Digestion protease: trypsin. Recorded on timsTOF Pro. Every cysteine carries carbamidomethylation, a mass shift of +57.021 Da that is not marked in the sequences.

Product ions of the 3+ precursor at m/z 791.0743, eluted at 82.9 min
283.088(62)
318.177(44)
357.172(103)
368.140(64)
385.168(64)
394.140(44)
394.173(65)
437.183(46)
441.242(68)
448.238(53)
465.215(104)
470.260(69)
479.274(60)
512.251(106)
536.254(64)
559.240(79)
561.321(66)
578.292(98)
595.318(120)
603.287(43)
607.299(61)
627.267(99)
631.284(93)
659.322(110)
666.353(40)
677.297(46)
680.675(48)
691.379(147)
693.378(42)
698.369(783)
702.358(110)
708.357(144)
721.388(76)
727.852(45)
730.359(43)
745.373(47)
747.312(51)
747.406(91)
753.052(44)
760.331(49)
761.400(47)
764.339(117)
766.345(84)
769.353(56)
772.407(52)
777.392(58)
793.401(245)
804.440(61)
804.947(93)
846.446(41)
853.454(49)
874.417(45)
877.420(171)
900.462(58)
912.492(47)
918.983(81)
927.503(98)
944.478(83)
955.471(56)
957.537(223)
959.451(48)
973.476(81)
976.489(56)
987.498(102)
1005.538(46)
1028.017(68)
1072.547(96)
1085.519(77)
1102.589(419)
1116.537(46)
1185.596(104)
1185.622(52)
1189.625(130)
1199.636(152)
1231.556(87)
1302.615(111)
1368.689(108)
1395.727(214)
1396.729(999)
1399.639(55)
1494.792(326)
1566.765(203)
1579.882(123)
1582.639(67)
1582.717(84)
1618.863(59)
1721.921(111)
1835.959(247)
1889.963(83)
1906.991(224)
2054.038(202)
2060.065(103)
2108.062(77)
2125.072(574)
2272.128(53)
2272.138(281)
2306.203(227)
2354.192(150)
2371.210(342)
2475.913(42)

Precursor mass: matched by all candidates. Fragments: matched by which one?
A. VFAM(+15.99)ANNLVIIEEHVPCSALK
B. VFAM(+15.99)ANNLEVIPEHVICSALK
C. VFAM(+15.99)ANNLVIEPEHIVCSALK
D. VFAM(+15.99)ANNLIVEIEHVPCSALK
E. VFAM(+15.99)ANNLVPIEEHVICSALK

VFAM(+15.99)ANNLVPIEEHVICSALK, candidate E.

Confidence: confident
Peak assignments:
- y5, 578.292
- y6, 691.379
- y8, 927.503
- y10, 1185.596
- y12, 1395.727
- y12^2+, 698.369
- y13, 1494.792
- y14^2+, 804.440
- y15, 1721.921
- y16, 1835.959
- y17, 1906.991
- y18, 2054.038
- y19, 2125.072
- y20, 2272.138
- b3, 318.177
- b4, 465.215
- b5, 536.254
- b7, 764.339
- b8, 877.420
- b9, 976.489
- y17-NH3, 1889.963
- y19-NH3, 2108.062
- b7-NH3, 747.312
- b9-CH4SO, 912.492
- b9-NH3, 959.451
- p, 2371.210
- internal FAM(+15.99)A, 437.183
- internal NNLV, 441.242
- y14^2+ 13C, 804.947